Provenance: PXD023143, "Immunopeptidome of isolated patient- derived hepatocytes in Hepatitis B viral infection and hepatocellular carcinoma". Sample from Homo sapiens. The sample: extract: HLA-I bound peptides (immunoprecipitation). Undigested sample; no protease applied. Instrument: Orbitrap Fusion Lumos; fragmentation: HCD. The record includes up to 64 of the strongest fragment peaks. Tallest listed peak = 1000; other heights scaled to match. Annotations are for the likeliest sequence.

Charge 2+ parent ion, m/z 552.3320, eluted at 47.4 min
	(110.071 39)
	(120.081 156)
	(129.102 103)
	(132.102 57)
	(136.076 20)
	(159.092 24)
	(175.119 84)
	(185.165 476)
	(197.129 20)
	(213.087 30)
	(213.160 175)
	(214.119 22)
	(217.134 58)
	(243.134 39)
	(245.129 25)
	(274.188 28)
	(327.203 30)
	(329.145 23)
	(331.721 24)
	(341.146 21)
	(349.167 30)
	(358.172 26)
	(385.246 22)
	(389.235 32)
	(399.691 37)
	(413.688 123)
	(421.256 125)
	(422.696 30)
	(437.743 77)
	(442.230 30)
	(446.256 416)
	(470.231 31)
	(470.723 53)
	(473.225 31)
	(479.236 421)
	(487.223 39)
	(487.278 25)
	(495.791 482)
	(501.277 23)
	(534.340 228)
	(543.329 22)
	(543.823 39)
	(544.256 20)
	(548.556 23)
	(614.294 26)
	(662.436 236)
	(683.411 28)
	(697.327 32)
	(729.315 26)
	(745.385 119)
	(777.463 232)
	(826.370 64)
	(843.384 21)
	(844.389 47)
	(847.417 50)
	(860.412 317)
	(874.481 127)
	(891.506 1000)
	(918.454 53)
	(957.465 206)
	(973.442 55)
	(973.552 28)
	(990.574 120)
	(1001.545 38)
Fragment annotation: 120.081 (imm F), 175.119 (y1+), 185.165 (a2+), 213.160 (b2+), 214.119 (int(VN)), 274.188 (y2+), 327.203 (b3+), 329.145 (int(VND)), 331.721 (y5++), 358.172 (int(NDK)), 389.235 (y6++), 421.256 (y3+), 437.743 (y7-NH3++), 442.230 (b4+), 446.256 (y7++), 487.278 (y8-NH3++), 495.791 (y8++), 534.340 (y4+), 543.329 (p-H2O++), 543.823 (p-NH3++), 662.436 (y5+), 683.411 (b6+), 777.463 (y6+), 874.481 (y7-NH3+), 891.506 (y7+), 973.552 (y8-NH3+), 990.574 (y8+)
Rank 1: IVNDKLFVR - secure
Mods: none; Molecular formula: C51H86N14O13; Calculated mass: 1102.6499 Da; Matched intensity: 64%; Backbone bonds with an ion: 8 of 8; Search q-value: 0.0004
Apparently also in the isolation window: FPDAREQEI, 2+, precursor 552.77. Ions: 132.102 (y1+), 245.129 (b2+), 745.385 (y6+), 860.412 (y7+), 957.465 (y8+), 973.442 (b8+)